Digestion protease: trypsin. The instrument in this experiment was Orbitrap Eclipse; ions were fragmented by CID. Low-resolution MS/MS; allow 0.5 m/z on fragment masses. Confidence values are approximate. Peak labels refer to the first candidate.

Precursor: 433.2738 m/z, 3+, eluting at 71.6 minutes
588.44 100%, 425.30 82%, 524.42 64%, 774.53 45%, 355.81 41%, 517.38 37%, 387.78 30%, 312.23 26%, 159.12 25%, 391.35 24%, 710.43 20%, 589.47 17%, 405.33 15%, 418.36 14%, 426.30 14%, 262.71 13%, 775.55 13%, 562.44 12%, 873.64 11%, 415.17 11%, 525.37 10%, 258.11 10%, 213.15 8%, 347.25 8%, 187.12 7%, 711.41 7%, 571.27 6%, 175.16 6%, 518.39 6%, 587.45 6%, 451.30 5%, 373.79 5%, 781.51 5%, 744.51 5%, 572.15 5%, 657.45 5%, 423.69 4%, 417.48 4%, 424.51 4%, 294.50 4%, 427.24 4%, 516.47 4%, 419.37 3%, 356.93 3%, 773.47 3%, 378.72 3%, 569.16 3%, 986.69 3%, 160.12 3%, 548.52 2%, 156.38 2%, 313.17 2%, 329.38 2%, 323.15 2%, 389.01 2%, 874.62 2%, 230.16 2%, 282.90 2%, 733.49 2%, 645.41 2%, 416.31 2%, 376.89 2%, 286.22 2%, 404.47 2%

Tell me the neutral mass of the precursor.
1296.800 Da, from (m/z − 1.00728) × 3.

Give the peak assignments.
b3 = 588.44 | y3 = 425.30 | y4 = 524.42 | b4 = 774.53 | y5 2+ = 355.81 | b2 = 517.38 | b4 2+ = 387.78 | y2 = 312.23 | imm W = 159.12 | y6 2+ = 391.35 | y5 = 710.43 | b3 isotope = 589.47 | b1 = 418.36 | y3 isotope = 426.30 | y4 2+ = 262.71 | b4 isotope = 775.55 | b7 2+ = 562.44 | b5 = 873.64 | y4 isotope = 525.37 | y3 2+ = 213.15 | y5 isotope = 711.41 | y1 = 175.16 | b2 isotope = 518.39 | y6 = 781.51 | b1 isotope = 419.37 | b6 = 986.69 | b5 isotope = 874.62

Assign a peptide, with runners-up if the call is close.
(tmtpro)-LVAWVLHR - 99%

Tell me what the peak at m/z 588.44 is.
m/z 588.44 is due to b3, that is, the first 3 residues (LVA), charge 1+.